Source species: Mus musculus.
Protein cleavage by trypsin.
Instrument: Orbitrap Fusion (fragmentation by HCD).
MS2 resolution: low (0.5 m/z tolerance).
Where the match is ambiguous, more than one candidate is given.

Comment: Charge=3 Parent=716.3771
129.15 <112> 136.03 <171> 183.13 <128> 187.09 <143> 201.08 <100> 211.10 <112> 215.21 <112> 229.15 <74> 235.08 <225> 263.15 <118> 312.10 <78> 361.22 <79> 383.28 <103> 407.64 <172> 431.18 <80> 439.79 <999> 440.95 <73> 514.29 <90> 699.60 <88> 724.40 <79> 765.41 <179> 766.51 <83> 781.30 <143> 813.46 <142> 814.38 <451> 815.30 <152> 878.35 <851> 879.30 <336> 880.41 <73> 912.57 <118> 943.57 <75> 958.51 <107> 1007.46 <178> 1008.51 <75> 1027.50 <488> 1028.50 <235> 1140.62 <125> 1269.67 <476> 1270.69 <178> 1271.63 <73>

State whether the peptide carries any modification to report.
Yes, the peptide is modified: oxidation on M15.

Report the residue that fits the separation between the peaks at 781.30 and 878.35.
A residue mass of 97.05, that of proline (P), matches the observed gap of 97.05.

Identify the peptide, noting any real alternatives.
YVPRAILVDLEPGTM(ox)DSVR, 99%

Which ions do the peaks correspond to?
361.22 y3, 312.10 y5 2+, 781.30 y7, 878.35 y8, 439.79 y8 2+, 1007.46 y9, 263.15 b2, 813.46 b7, 407.64 b7 2+, 912.57 b8, 1027.50 b9, 514.29 b9 2+, 1140.62 b10, 1269.67 b11, 235.08 a2, 136.03 immonium Y, 879.30 y8 13C, 1008.51 y9 13C, 1028.50 b9 13C, 1270.69 b11 13C

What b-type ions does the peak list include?
b2, b7, b8, b9, b10 and b11.